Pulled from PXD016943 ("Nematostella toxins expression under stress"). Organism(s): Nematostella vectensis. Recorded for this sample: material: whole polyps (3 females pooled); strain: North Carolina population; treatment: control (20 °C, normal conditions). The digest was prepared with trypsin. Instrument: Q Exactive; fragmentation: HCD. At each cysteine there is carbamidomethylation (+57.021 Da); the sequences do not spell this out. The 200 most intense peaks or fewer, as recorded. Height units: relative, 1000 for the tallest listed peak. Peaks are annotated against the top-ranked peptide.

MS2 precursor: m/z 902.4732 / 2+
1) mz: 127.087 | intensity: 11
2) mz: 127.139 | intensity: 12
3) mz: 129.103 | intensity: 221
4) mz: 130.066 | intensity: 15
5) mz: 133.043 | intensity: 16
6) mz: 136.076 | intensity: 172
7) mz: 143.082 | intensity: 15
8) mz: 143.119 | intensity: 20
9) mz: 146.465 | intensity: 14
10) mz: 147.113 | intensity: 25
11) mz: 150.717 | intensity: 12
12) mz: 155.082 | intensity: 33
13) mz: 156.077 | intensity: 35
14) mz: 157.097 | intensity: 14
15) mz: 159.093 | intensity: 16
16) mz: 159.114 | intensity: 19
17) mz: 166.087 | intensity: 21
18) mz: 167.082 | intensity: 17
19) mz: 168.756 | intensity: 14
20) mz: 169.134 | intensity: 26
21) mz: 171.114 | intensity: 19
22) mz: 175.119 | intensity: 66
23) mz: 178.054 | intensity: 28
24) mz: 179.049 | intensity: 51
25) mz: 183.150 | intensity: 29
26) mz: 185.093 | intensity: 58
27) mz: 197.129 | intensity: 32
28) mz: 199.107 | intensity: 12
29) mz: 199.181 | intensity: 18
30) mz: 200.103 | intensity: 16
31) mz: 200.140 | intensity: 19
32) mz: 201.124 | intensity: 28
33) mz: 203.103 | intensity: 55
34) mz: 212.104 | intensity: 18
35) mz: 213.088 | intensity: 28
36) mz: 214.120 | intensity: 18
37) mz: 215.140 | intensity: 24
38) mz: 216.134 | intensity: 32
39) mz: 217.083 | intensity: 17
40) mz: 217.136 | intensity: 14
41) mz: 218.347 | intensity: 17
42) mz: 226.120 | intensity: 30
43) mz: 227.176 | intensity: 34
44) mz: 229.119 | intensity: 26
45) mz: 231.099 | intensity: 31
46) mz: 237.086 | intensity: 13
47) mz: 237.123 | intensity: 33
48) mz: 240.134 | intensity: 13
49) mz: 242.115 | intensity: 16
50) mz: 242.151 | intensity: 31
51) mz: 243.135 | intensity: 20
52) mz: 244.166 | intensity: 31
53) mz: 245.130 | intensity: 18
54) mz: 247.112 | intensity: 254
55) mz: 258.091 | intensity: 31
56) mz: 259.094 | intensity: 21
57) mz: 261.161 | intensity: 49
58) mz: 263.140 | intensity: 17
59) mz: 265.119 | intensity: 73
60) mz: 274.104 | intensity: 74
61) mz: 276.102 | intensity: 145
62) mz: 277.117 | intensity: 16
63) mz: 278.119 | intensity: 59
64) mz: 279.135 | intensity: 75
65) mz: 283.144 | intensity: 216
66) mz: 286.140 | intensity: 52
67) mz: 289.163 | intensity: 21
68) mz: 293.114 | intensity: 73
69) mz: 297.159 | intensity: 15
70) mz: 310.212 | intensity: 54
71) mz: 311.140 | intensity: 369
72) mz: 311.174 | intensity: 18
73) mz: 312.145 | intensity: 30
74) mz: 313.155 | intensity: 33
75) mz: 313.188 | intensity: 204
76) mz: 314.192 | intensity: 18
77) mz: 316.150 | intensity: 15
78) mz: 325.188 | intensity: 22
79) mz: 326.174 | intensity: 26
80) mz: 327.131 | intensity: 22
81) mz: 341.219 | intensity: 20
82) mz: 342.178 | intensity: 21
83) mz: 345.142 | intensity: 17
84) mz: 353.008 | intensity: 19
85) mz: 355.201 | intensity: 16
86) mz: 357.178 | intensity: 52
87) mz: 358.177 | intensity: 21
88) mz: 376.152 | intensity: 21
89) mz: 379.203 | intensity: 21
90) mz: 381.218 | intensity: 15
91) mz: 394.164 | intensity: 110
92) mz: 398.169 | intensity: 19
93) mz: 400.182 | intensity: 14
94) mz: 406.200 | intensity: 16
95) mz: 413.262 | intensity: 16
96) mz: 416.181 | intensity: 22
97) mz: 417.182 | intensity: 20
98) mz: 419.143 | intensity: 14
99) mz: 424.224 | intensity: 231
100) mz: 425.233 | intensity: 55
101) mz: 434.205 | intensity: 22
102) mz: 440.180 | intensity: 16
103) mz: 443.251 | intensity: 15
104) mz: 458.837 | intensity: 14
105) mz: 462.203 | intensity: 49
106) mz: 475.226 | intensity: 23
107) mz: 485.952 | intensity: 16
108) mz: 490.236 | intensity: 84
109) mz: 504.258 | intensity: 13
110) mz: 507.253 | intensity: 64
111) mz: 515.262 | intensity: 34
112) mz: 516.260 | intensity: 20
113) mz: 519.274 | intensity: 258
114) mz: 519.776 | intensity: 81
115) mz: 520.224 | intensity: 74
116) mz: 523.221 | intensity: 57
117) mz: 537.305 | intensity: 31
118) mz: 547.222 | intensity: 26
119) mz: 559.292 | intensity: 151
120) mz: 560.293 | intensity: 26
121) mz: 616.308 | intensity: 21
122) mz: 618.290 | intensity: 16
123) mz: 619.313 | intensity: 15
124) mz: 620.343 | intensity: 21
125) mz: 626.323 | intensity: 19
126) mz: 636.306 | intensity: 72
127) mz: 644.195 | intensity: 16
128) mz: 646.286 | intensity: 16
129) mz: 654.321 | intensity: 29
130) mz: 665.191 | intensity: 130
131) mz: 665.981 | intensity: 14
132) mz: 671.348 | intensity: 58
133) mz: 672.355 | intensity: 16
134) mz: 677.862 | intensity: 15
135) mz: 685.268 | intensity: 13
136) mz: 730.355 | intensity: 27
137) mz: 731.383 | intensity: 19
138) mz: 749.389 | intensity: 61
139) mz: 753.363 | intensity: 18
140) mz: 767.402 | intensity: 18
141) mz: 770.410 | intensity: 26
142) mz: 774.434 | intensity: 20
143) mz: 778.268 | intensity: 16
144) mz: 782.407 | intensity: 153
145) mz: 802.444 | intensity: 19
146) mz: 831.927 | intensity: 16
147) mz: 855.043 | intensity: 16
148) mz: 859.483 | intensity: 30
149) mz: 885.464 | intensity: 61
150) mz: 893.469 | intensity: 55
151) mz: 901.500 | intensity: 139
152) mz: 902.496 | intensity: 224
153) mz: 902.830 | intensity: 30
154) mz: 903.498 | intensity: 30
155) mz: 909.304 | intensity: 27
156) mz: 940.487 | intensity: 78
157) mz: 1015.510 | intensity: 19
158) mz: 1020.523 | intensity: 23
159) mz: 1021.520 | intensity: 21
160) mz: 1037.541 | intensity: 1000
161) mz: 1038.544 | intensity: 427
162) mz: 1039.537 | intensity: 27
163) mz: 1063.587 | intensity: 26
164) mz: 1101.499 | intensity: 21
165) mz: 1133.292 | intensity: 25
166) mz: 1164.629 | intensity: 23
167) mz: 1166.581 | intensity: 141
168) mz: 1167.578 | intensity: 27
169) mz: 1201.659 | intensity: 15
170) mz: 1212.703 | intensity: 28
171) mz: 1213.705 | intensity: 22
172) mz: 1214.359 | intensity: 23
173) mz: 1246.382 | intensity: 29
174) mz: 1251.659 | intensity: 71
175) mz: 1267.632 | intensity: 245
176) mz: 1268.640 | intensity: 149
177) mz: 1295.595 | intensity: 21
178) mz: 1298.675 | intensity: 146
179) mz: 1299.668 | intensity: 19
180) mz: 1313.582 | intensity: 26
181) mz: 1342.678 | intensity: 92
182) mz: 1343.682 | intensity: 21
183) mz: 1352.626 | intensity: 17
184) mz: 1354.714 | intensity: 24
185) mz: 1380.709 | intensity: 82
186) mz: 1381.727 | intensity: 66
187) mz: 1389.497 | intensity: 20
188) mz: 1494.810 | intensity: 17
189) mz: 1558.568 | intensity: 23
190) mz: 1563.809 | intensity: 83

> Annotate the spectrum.
y1 +R: 175.12
y2 +N: 289.16
y4 +PE: 515.26
y5 +T: 616.31
y6 +N: 730.36
y8 +PL: 940.49
y9 +P: 1037.54
y9^2: 519.27
y10 +E: 1166.58
y11 +T: 1267.63
y12 +L: 1380.71
b2 +YF: 311.14
b3 +L: 424.22
b4 +L: 537.31
b6 +TE: 767.40
y9-NH3: 1020.52
b5-H2O: 620.34
b6-H2O: 749.39
a2: 283.14
p-H2O^2: 893.47
int(TP-CO): 171.11
int(LT-H2O): 197.13
int(TP): 199.11
int(LL-CO): 199.18
int(TE-CO): 203.10
int(TE-H2O): 213.09
int(LT): 215.14
int(LL): 227.18
int(TE): 231.10
int(FL): 261.16
int(PLN): 325.19
imm. Y: 136.08
b2 13C: 312.15
y9^2 13C: 519.78
y9-NH3 13C: 1021.52
y9 13C: 1038.54
y10 13C: 1167.58
y11 13C: 1268.64

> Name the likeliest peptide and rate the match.
YFLLTEPPLNTPENR
P(correct): 99%

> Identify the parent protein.
Actin-related protein 3 (NEMVEDRAFT_v1g165941, A7S3B3), residues 109 to 123.

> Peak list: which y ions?
y1, y2, y4, y5, y6, y8, y9, y10, y11 and y12.